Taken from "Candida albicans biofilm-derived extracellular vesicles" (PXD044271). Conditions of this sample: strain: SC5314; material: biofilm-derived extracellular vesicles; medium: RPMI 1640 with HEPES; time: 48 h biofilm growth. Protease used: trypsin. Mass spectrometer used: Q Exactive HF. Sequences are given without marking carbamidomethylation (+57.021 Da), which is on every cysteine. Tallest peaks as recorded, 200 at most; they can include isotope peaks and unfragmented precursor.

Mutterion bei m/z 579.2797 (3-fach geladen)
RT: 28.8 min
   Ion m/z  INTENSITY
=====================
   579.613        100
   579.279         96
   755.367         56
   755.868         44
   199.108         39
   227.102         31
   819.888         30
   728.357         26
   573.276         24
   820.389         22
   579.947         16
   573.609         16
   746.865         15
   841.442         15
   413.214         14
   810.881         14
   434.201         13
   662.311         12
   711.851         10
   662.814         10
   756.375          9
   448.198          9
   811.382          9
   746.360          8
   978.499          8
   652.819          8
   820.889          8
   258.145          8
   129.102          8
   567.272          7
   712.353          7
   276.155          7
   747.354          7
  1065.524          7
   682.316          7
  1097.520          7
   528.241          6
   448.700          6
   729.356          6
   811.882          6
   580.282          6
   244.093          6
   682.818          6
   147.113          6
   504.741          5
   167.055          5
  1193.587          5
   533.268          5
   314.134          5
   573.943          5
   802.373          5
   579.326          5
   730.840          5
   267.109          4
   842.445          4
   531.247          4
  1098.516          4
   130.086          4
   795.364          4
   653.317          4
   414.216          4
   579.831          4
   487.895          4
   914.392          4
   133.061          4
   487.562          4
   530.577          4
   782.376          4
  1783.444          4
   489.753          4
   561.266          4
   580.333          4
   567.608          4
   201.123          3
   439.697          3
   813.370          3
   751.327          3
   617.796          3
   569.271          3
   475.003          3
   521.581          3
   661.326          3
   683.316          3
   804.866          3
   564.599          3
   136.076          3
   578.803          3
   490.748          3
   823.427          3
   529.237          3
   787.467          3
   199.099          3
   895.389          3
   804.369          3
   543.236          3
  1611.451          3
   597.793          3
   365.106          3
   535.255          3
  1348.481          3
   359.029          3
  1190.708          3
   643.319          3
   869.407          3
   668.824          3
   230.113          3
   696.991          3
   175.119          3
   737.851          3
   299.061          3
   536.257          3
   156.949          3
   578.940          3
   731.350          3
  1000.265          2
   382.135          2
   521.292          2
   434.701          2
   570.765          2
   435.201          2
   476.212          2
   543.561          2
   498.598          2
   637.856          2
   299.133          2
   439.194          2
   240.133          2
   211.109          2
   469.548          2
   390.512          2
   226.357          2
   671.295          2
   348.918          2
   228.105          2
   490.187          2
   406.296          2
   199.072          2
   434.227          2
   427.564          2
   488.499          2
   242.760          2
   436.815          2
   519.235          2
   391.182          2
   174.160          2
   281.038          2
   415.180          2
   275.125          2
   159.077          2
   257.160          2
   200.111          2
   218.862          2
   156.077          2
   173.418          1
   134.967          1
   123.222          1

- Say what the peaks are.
  147.113 → y1
276.155 → y2
413.214 → y3
528.241 → y4
728.357 → y6
841.442 → y7
978.499 → y8
489.753 → y8²⁺
1065.524 → y9
533.268 → y9²⁺
1193.587 → y10
661.326 → y11²⁺
711.851 → y12²⁺
755.367 → y13²⁺
819.888 → y14²⁺
227.102 → b2
314.134 → b3
415.180 → b4
543.236 → b5
671.295 → b6
895.389 → b8
448.198 → b8²⁺
504.741 → b9²⁺
662.311 → b12²⁺
730.840 → b13²⁺
795.364 → b14²⁺
129.102 → y1-H2O
130.086 → y1-NH3
258.145 → y2-H2O
823.427 → y7-H2O
652.819 → y11-NH3²⁺
746.360 → y13-H2O²⁺
810.881 → y14-H2O²⁺
439.194 → b8-H2O²⁺
199.108 → a2
573.276 → prec-H2O³⁺
579.279 → prec³⁺
201.123 → internal LS
230.113 → internal TQ
267.109 → internal HE
382.135 → internal DHE
200.111 → a2 iso1
228.105 → b2 iso1
414.216 → y3 iso1
448.700 → b8²⁺ iso1
573.609 → prec-H2O³⁺ iso1
573.943 → prec-H2O³⁺ iso2
579.613 → prec³⁺ iso1
579.947 → prec³⁺ iso2
580.282 → prec³⁺ iso3
653.317 → y11-NH3²⁺ iso1
662.814 → b12²⁺ iso1
712.353 → y12²⁺ iso1
729.356 → y6 iso1
755.868 → y13²⁺ iso1
756.375 → y13²⁺ iso2
811.382 → y14-H2O²⁺ iso1
811.882 → y14-H2O²⁺ iso2
820.389 → y14²⁺ iso1
820.889 → y14²⁺ iso2
842.445 → y7 iso1

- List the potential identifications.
  PESTQQSHLSLDHEK
Match confidence: 0.99

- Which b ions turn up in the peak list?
  b2, b3, b4, b5, b6, b8, b9, b12, b13 and b14.

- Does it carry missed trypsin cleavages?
  No missed sites.